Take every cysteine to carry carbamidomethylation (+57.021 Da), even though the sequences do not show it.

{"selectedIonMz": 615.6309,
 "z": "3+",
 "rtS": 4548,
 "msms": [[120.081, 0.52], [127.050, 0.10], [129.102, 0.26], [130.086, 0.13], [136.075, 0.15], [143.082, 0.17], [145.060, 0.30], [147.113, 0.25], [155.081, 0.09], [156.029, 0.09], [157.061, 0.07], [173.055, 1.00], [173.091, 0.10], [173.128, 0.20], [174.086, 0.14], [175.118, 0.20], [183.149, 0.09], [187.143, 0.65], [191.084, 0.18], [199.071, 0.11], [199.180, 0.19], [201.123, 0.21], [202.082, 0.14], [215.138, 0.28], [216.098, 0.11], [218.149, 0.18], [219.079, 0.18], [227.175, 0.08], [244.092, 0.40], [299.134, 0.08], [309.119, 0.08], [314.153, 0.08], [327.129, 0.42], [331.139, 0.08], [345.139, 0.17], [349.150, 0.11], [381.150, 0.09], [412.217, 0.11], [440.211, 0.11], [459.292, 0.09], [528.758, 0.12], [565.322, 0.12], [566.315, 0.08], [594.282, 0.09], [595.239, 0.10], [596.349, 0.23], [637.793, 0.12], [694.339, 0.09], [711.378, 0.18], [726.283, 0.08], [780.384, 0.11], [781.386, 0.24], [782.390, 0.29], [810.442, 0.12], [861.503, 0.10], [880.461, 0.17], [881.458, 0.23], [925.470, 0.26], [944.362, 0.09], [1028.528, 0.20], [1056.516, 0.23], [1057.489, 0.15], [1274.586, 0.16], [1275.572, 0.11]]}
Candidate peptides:
#1 DGATILSMMDVDHQIAK: 0.99
PTMs: none
Monoisotopic mass: 1843.8808 Da
Mass error: -5.4 ppm
Backbone bonds with an ion: 14 of 16
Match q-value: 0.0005
Protein's organism: Mus musculus
Order not shown by the fragments: D1-G2, Q14-I15
Annotation: {"173.055": "b2", "187.143": "int. TI-CO", "327.129": "b4-H2O", "244.092": "b3", "145.060": "a2", "215.138": "int. TI", "925.470": "y8", "129.102": "y1-H2O", "147.113": "y1", "1056.516": "y9", "596.349": "y5", "201.123": "y2-NH3", "199.180": "int. IL-CO", "218.149": "y2", "191.084": "int. SM-CO", "219.079": "int. SM", "711.378": "y6", "345.139": "b4", "1274.586": "y11", "130.086": "y1-NH3", "637.793": "y11++", "810.442": "y7", "528.758": "y9++", "440.211": "b5-H2O", "216.098": "a3", "173.091": "int. AT", "694.339": "y12++", "594.282": "y10++", "155.081": "int. AT-H2O", "381.150": "int. DHQ", "459.292": "y4", "227.175": "int. IL"}

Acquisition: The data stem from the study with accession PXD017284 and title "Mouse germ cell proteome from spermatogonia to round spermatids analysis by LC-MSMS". The analysed material came from Mus musculus. Recorded for this sample: material: male germ cells; fraction: fraction 2. Proteins were proteolysed with trypsin. Fragmentation: HCD; instrument: Q Exactive HF.